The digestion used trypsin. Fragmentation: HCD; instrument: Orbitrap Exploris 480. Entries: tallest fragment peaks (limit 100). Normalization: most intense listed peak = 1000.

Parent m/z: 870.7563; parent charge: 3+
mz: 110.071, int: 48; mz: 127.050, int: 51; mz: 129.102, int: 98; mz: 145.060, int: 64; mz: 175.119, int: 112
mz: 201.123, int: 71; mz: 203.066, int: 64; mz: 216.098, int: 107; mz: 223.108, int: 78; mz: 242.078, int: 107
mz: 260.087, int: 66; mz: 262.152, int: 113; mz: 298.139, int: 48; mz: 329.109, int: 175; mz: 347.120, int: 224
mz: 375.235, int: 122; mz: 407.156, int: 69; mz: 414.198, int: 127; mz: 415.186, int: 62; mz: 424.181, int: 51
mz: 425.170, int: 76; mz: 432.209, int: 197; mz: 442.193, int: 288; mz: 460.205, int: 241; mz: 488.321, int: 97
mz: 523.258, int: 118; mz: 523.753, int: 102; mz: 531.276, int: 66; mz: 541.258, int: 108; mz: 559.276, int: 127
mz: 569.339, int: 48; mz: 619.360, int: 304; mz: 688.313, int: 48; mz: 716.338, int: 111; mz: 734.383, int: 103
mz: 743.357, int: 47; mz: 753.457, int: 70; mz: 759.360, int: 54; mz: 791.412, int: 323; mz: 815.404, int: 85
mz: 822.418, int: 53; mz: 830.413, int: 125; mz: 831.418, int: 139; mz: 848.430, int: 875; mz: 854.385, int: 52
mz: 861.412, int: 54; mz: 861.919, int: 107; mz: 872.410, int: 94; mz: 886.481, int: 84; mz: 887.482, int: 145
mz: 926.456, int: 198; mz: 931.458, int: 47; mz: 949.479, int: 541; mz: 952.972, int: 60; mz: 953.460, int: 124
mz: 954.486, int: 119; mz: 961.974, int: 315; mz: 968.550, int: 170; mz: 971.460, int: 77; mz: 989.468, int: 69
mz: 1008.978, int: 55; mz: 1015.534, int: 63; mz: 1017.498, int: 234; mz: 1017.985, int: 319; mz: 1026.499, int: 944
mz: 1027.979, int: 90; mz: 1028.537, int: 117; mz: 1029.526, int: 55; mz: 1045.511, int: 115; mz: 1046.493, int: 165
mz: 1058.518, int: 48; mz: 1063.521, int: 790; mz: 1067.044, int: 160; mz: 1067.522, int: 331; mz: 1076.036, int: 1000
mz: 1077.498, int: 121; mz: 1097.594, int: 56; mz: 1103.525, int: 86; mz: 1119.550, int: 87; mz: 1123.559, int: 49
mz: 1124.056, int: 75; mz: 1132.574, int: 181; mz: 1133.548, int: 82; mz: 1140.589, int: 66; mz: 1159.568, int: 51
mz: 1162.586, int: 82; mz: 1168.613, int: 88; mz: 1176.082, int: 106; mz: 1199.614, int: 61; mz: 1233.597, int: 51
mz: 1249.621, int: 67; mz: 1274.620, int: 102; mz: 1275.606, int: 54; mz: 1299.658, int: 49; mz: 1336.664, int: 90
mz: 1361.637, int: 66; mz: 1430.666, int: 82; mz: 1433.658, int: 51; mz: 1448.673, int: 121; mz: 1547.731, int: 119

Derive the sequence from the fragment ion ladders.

The 3+ precursor at m/z 870.7563 corresponds to a neutral mass of 2609.247 Da.

Here is the y series, read from the C-terminus and starting from water plus a proton (19.018):
y1 175.119: +156.101 = R
y2 262.152: +87.033 = S
y3 375.235: +113.083 = L/I
y4 488.321: +113.086 = L/I
y5 619.360: +131.039 = M
y6 734.383: +115.023 = D
y7 791.412: +57.029 = G
y8 848.430: +57.018 = G
y9 949.479: +101.049 = T
y10 1063.521: +114.042 = N
y11 1162.586: +99.065 = V
y12 1249.621: +87.035 = S
y13 1336.664: +87.043 = S
The gap from the last y ion to the whole peptide (MH+) is 1273.59, which corresponds to a gap (residues unknown)

From a start of one proton (1.007), the b ions read from the N-terminal end:
b2 145.060: +144.053 = perhaps G + S (order unknown)
b3 260.087: +115.027 = D
b4 347.120: +87.033 = S
b5 460.205: +113.085 = L/I
b6 559.276: +99.071 = V
b7 688.313: +129.037 = E
b8 759.360: +71.047 = A
b10 1028.537: +269.177 = perhaps L/I + R (order unknown)
b11 1159.568: +131.031 = M
b13 1361.637: +202.069 = perhaps A + M, or C + V, or D + S (order unknown)
b14 1448.673: +87.036 = S
b15 1547.731: +99.058 = V

Across the two ladders, b 1159.568 to the complement of y 1336.664: 115.03 = D

Result: <gap 144.053>DSLVEA<gap 269.177>MDSSVNTGGDMLLSR, incomplete where a mass is shown. L = Leu or Ile.

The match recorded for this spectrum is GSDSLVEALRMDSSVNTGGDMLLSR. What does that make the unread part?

The gap of 144.053 is GS, calculated 144.053.
The gap of 269.177 is LR, calculated 269.185.
The peptide's calculated mass is 2609.243 Da.

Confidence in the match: 0.99
Fragment matches: 175.12 is y1, 262.15 is y2, 375.24 is y3, 488.32 is y4, 619.36 is y5, 734.38 is y6, 791.41 is y7, 848.43 is y8, 949.48 is y9, 1063.52 is y10, 1162.59 is y11, 1249.62 is y12, 1336.66 is y13, 926.46 is y17++, 961.97 is y18++, 1026.50 is y19++, 1076.04 is y20++, 1132.57 is y21++, 1176.08 is y22++, 1233.60 is y23++, 145.06 is b2, 260.09 is b3, 347.12 is b4, 460.21 is b5, 559.28 is b6, 688.31 is b7, 759.36 is b8, 1028.54 is b10, 1159.57 is b11, 1274.62 is b12, 1361.64 is b13, 1448.67 is b14, 1547.73 is b15, 830.41 is y8-H2O, 931.46 is y9-H2O, 1045.51 is y10-H2O, 1046.49 is y10-NH3, 523.26 is y10-H2O++, 523.75 is y10-NH3++, 1433.66 is y14-H2O, 861.41 is y16-NH3++, 952.97 is y18-H2O++, 953.46 is y18-NH3++, 1017.50 is y19-H2O++, 1017.99 is y19-NH3++, 1067.52 is y20-NH3++, 1123.56 is y21-H2O++, 1124.06 is y21-NH3++, 127.05 is b2-H2O, 242.08 is b3-H2O, 329.11 is b4-H2O, 442.19 is b5-H2O, 541.26 is b6-H2O, 1430.67 is b14-H2O, 432.21 is a5, 531.28 is a6, 201.12 is int. SL, 203.07 is int. SD, 216.10 is int. NT, 861.92 is y16-NH3++ iso1